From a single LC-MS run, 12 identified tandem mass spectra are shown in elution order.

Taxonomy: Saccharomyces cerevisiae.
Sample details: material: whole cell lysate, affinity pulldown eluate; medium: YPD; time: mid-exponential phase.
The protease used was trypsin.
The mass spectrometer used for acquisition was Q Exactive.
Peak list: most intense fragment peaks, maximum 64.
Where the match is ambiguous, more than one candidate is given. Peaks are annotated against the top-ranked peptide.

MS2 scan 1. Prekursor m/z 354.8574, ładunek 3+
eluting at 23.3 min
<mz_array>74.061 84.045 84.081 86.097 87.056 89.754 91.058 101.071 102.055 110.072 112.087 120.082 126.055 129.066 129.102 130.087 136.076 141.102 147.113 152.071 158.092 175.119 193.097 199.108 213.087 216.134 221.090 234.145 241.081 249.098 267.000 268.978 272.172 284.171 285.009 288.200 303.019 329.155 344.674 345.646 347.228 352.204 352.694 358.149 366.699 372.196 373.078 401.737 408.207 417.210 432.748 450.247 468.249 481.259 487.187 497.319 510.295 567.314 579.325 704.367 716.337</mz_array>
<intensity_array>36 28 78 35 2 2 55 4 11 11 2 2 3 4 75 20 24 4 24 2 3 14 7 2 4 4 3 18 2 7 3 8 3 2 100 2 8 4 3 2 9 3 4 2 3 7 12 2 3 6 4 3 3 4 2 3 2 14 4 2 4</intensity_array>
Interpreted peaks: 74.061 y1++ | 84.045 imm. E-H2O | 84.081 imm. K-NH3 | 86.097 imm. L/I | 102.055 imm. E | 110.072 imm. H | 129.102 y1-H2O+ | 130.087 y1-NH3+ | 136.076 imm. Y | 147.113 y1+ | 216.134 y2-H2O+ | 234.145 y2+ | 347.228 y3+ | 352.694 y6++ | 358.149 internal HGY | 408.207 y7-H2O++ | 417.210 y7++ | 481.259 y8++ | 510.295 y4+ | 567.314 y5+ | 704.367 y6+ | 716.337 b6+
Proposed peptide: TKEHGYLSK
ID confidence: secure, 99%
Explained intensity: 58%

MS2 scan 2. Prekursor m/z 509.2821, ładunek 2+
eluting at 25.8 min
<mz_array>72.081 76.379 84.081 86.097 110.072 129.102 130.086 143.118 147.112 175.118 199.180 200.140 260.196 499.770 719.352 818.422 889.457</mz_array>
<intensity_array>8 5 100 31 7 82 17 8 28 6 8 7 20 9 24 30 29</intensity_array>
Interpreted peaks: 72.081 imm. V | 84.081 imm. K-NH3 | 86.097 imm. L/I | 129.102 y1-H2O+ | 130.086 y1-NH3+ | 147.112 y1+ | 200.140 b2+ | 260.196 y2+ | 719.352 y6+ | 818.422 y7+ | 889.457 y8+
Proposed peptide: KAVSNEELK
ID confidence: secure, 99%
Explained intensity: 90%

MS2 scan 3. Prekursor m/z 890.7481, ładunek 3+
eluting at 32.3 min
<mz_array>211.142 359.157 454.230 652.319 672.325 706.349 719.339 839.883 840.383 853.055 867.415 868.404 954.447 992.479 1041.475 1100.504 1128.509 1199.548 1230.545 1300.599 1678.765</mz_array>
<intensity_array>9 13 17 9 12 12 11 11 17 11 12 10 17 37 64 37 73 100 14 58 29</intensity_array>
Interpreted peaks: 211.142 b2+ | 359.157 internal PSSS | 454.230 b5-H2O+ | 652.319 y6+ | 706.349 b7+ | 719.339 y14++ | 839.883 y17++ | 840.383 y17++ iso1 | 853.055 y26+++ | 867.415 y8+ | 954.447 y9+ | 992.479 b10+ | 1041.475 y10+ | 1128.509 y11+ | 1199.548 y12+ | 1230.545 y25++ | 1300.599 y13+ | 1678.765 y17+
Proposed peptide: LPSSSPHSQAPSGHTASSSTNTSSTTR
ID confidence: probable, 90%
Explained intensity: 90%

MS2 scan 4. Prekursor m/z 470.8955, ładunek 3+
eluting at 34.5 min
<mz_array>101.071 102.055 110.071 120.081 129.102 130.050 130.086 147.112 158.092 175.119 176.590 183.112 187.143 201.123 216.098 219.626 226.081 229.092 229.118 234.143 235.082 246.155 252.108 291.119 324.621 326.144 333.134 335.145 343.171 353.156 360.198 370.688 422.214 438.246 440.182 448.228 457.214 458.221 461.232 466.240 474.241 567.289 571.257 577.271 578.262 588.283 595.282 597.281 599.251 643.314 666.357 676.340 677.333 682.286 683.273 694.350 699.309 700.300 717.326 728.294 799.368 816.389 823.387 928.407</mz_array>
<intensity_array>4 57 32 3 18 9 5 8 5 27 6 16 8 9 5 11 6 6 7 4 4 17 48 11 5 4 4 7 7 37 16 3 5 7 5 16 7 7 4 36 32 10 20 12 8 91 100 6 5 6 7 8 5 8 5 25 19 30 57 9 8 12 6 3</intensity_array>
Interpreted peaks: 102.055 imm. E | 110.071 imm. H | 158.092 y1-NH3+ | 175.119 y1+ | 201.123 internal EV-CO | 216.098 internal NT | 229.092 internal NN | 229.118 internal EV | 235.082 b2-NH3+ | 246.155 y2+ | 252.108 b2+ | 335.145 b3-H2O+ | 343.171 y3-NH3+ | 353.156 b3+ | 360.198 y3+ | 438.246 a4+ | 448.228 b4-H2O+ | 457.214 y4-NH3+ | 458.221 internal NTLE | 466.240 b4+ | 474.241 y4+ | 567.289 a5+ | 571.257 y5-NH3+ | 577.271 b5-H2O+ | 588.283 y5+ | 595.282 b5+ | 666.357 a6+ | 676.340 b6-H2O+ | 694.350 b6+ | 699.309 y6-H2O+ | 700.300 y6-NH3+ | 717.326 y6+ | 799.368 y7-NH3+ | 816.389 y7+ | 823.387 b7+ | 928.407 y8-NH3+
Proposed peptide: HNTLEVENNNAR
ID confidence: secure, 99%
Explained intensity: 81%

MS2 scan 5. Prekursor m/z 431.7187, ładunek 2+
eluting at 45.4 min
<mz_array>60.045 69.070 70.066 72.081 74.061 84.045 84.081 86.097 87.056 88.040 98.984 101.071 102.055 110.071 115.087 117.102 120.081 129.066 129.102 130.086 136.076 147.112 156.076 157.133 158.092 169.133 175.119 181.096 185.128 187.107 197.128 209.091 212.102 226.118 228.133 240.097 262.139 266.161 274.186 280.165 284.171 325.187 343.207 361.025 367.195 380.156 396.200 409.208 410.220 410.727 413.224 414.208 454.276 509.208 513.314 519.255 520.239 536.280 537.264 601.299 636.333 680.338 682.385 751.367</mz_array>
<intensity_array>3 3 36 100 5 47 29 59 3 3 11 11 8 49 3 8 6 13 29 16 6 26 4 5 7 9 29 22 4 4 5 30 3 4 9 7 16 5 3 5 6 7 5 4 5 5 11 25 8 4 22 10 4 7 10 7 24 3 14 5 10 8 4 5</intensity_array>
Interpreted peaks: 70.066 imm. P | 72.081 imm. V | 84.045 imm. E-H2O | 84.081 imm. K-NH3 | 88.040 imm. D | 101.071 imm. Q | 102.055 a1+ | 120.081 imm. F | 129.102 y1-H2O+ | 130.086 y1-NH3+ | 147.112 y1+ | 209.091 b2-H2O+ | 262.139 y2+ | 325.187 internal PVQ | 367.195 y6++ | 409.208 y3+ | 519.255 y4-H2O+ | 520.239 y4-NH3+ | 537.264 y4+ | 601.299 b5+ | 636.333 y5+
Proposed peptide: EPVQFDK
ID confidence: secure, 99%
Explained intensity: 53%

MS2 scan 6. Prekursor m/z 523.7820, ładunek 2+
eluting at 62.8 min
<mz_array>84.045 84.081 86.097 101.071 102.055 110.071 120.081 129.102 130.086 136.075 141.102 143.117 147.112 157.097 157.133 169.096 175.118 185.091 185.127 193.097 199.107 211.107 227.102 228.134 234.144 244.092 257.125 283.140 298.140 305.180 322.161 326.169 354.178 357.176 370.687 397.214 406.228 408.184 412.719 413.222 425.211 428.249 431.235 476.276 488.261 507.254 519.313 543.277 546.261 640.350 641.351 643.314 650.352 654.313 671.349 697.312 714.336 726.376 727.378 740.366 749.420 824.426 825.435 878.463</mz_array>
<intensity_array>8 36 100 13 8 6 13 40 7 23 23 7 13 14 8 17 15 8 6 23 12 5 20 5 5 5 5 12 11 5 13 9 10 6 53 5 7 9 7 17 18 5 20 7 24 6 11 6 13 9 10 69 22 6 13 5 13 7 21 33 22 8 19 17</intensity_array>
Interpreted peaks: 84.045 imm. E-H2O | 84.081 imm. K-NH3 | 86.097 imm. L/I | 102.055 imm. E | 129.102 y1-H2O+ | 130.086 y1-NH3+ | 141.102 a2+ | 147.112 y1+ | 169.096 b2+ | 298.140 b3+ | 305.180 y3+ | 326.169 internal PEV | 406.228 y4+ | 488.261 y9++ | 519.313 y5+ | 650.352 y6+ | 749.420 y7+ | 878.463 y8+
Proposed peptide: APEVMLTSAK
ID confidence: secure, 99%
Explained intensity: 38%

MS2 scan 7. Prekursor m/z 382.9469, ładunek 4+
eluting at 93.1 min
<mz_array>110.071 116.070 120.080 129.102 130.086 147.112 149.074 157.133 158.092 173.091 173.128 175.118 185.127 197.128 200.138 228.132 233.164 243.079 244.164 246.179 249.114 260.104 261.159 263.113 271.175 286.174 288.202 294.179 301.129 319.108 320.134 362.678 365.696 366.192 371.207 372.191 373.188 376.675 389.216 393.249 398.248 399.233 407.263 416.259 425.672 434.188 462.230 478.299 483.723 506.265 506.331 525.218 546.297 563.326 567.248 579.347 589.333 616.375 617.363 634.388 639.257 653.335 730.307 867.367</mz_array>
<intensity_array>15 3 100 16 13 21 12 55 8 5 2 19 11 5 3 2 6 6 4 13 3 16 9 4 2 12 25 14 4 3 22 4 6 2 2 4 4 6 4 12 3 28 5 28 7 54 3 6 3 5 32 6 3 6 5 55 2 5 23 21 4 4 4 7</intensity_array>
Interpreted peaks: 110.071 imm. H | 120.080 imm. F | 158.092 y1-NH3+ | 175.118 y1+ | 200.138 internal NL-CO | 228.132 internal NL | 263.113 b4++ | 271.175 y2-NH3+ | 288.202 y2+ | 301.129 b2+ | 320.134 b5++ | 376.675 b6++ | 389.216 y6++ | 398.248 y3-H2O+ | 399.233 y3-NH3+ | 416.259 y3+ | 425.672 b7-NH3++ | 434.188 b7++ | 483.723 b8++ | 525.218 b4+ | 546.297 y4-NH3+ | 563.326 y4+ | 639.257 b5+ | 867.367 b7+
Proposed peptide: HYSHNLDVFQLR
ID confidence: secure, 99%
Explained intensity: 46%

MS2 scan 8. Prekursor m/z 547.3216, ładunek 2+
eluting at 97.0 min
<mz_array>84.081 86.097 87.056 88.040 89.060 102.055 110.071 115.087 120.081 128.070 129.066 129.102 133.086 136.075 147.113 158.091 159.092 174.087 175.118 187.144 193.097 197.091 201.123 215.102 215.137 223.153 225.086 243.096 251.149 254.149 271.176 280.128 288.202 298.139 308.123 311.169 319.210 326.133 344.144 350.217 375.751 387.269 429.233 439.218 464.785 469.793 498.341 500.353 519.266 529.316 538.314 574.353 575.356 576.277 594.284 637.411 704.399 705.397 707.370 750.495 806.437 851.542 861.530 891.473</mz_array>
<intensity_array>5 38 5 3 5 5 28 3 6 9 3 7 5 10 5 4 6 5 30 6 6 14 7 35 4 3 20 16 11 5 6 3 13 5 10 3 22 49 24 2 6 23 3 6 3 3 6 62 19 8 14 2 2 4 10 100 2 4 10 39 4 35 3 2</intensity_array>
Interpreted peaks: 86.097 imm. L/I | 88.040 imm. D | 102.055 imm. E | 110.071 imm. H | 158.091 y1-NH3+ | 175.118 y1+ | 223.153 a2+ | 251.149 b2+ | 271.176 y2-NH3+ | 288.202 y2+ | 326.133 internal EVD-H2O | 344.144 internal EVD | 387.269 y3+ | 500.353 y4+ | 538.314 precursor-H2O++ | 576.277 b5-H2O+ | 594.284 b5+ | 707.370 b6+ | 806.437 b7+
Proposed peptide: LHEVDLVLR
ID confidence: secure, 98%
Explained intensity: 42%

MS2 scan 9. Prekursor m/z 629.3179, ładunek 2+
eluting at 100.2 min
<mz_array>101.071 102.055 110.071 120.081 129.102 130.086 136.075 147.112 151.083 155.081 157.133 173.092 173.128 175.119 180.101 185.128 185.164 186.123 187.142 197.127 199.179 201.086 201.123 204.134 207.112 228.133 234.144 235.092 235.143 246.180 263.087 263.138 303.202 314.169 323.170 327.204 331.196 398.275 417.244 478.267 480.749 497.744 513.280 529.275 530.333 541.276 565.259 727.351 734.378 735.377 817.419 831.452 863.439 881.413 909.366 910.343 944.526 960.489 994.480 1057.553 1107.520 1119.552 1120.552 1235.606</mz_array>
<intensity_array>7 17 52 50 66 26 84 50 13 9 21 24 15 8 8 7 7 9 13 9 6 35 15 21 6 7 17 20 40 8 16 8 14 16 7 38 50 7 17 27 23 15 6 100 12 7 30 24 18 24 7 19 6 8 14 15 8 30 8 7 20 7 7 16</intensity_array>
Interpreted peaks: 101.071 imm. Q | 102.055 a1+ | 120.081 imm. F | 129.102 y1-H2O+ | 130.086 y1-NH3+ | 147.112 y1+ | 173.092 a2+ | 201.086 b2+ | 234.144 y2+ | 314.169 y3-NH3+ | 323.170 internal PPQ | 331.196 y3+ | 480.749 y8++ | 529.275 y9++ | 541.276 internal PPQFA | 727.351 internal PPQFAW | 735.377 y6+ | 863.439 y7+ | 960.489 y8+
Proposed peptide: EAPPQFAWPSK
ID confidence: secure, 99%
Explained intensity: 45%

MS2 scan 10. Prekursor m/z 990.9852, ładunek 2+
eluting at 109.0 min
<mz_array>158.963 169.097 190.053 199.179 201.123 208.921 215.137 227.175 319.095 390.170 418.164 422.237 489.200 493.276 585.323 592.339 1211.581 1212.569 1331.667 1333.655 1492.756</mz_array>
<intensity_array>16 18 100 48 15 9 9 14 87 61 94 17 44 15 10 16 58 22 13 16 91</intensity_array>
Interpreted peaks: 169.097 internal AP | 190.053 b1+ | 201.123 internal LS | 319.095 b2+ | 390.170 a3+ | 418.164 b3+ | 422.237 y3+ | 489.200 b4+ | 493.276 y4+ | 592.339 y5+ | 1211.581 y11+ | 1492.756 y14+
Proposed peptide: [Acetyl]-M[Oxidation]EVAPALSTTQSDVAFQK
ID confidence: probable, 90%
Explained intensity: 80%

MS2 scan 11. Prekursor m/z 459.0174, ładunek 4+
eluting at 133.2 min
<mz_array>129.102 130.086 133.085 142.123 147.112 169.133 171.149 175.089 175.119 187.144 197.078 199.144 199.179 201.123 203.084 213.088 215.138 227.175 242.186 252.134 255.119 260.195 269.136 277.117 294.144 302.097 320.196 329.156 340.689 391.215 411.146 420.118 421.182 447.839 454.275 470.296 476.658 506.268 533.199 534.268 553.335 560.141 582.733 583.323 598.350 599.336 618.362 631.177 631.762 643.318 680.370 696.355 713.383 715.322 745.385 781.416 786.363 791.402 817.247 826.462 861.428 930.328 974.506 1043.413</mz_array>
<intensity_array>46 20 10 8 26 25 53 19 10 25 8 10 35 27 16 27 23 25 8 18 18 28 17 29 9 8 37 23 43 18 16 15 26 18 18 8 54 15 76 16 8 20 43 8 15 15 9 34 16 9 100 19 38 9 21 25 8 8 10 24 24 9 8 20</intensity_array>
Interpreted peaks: 129.102 y1-H2O+ | 130.086 y1-NH3+ | 147.112 y1+ | 201.123 a2+ | 242.186 y2-H2O+ | 260.195 y2+ | 340.689 y6++ | 391.215 y7++ | 421.182 internal PEGH | 454.275 y4+ | 470.296 b4+ | 534.268 internal PEGHI | 583.323 y5+ | 599.336 b5+ | 680.370 y6+ | 696.355 b6-NH3+ | 713.383 b6+ | 781.416 y7+ | 826.462 b7+
Proposed peptide: DLKLENILLTPEGHIK
ID confidence: secure, 99%
Explained intensity: 36%

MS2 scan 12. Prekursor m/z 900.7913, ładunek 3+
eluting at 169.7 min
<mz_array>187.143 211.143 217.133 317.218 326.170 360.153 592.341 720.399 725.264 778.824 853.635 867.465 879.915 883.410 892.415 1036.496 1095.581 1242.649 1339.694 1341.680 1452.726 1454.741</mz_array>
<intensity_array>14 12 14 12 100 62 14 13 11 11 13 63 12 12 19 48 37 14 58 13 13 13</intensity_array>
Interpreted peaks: 211.143 internal PL | 317.218 y3+ | 326.170 internal EVP | 360.153 internal DPF | 592.341 y5+ | 720.399 y6+ | 867.465 y7+ | 1036.496 b9+ | 1095.581 y9+ | 1242.649 y10+ | 1339.694 y11+ | 1454.741 y12+
Proposed peptide: VLYM[Oxidation]SPTEVPLDPFDIFQFQGLK
ID confidence: probable, 90%
Explained intensity: 77%